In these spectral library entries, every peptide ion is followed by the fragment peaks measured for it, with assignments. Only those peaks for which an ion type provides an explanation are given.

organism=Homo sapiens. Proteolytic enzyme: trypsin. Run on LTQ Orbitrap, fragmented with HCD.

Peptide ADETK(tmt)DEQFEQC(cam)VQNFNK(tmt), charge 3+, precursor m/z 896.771
(101.070, 160) "imm Q"
(102.055, 97) "imm E"
(120.081, 399) "imm F"
(133.042, 55) "imm C(cam)"
(187.071, 100) "b2"
(230.170, 897) "cleaved tag"
(232.111, 163) "int. C(cam)V-CO"
(240.098, 190) "int. EQ-H2O"
(243.109, 50) "int. QN"
(245.076, 191) "int. DE"
(249.123, 56) "int. FE-CO"
(258.108, 169) "int. EQ"
(260.107, 47) "int. C(cam)V"
(277.118, 185) "int. FE"
(289.096, 126) "int. QC(cam)"
(316.115, 91) "b3"
(376.275, 858) "y1"
(405.177, 107) "int. EQF"
(473.291, 136) "y2-NH3"
(490.318, 928) "y2"
(564.774, 100) "b8-H2O++"
(573.775, 90) "b8++"
(620.362, 52) "y3-NH3"
(637.387, 729) "y3"
(638.305, 48) "b9-H2O++"
(647.312, 122) "b9++"
(703.383, 123) "int. DETK(tmt)"
(734.403, 109) "y4-NH3"
(751.428, 999) "y4"
(774.422, 205) "b5"
(855.876, 56) "b12++"
(862.461, 538) "y5-NH3"
(879.487, 813) "y5"
(889.445, 300) "b6"
(978.557, 343) "y6"
(1018.488, 340) "b7"
(1121.557, 96) "y7-NH3"
(1138.586, 183) "y7"
(1146.543, 442) "b8"
(1266.636, 145) "y8"
(1293.615, 221) "b9"
(1422.656, 198) "b10"
Probability correct: 0.99

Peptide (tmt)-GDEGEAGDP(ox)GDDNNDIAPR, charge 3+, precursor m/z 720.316
(143.082, 72) "int. P(ox)G-CO"
(171.077, 124) "int. P(ox)G"
(172.109, 32) "y3++"
(175.120, 213) "y1"
(187.072, 85) "int. EG"
(230.171, 89) "cleaved tag"
(244.093, 142) "int. AGD"
(255.146, 105) "y2-NH3"
(272.173, 517) "y2"
(286.105, 293) "int. GDP(ox)"
(326.182, 37) "y3-NH3"
(343.210, 602) "y3"
(401.131, 241) "int. DP(ox)GD"
(402.220, 236) "b2"
(456.295, 420) "y4"
(503.268, 56) "a3"
(515.176, 53) "int. P(ox)GDDN"
(531.263, 255) "b3"
(570.275, 32) "b4-H2O"
(571.321, 139) "y5"
(588.285, 320) "b4"
(591.265, 89) "y11-H2O++"
(591.759, 175) "y11-NH3++"
(600.270, 619) "y11++"
(685.365, 118) "y6"
(689.333, 198) "a5"
(699.317, 62) "b5-H2O"
(717.328, 989) "b5"
(760.371, 57) "a6"
(788.364, 162) "b6"
(799.408, 238) "y7"
(845.385, 212) "b7"
(897.416, 30) "y8-NH3"
(914.435, 206) "y8"
(942.408, 74) "b8-H2O"
(960.414, 999) "b8"
(1029.460, 106) "y9"
(1086.482, 141) "y10"
(1182.508, 37) "y11-NH3"
(1199.533, 245) "y11"
Probability correct: 0.90

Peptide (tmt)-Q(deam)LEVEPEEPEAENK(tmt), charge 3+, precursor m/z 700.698
(102.055, 172) "imm E"
(230.171, 214) "cleaved tag"
(298.141, 186) "int. PEA"
(356.146, 478) "int. EPE"
(376.276, 466) "y1"
(458.751, 448) "y6++"
(472.299, 140) "b2"
(490.319, 433) "y2"
(601.338, 330) "b3"
(619.361, 434) "y3"
(690.399, 337) "y4"
(829.453, 999) "b5"
(916.492, 690) "y6"
(1184.595, 230) "b8"
Probability correct: 0.98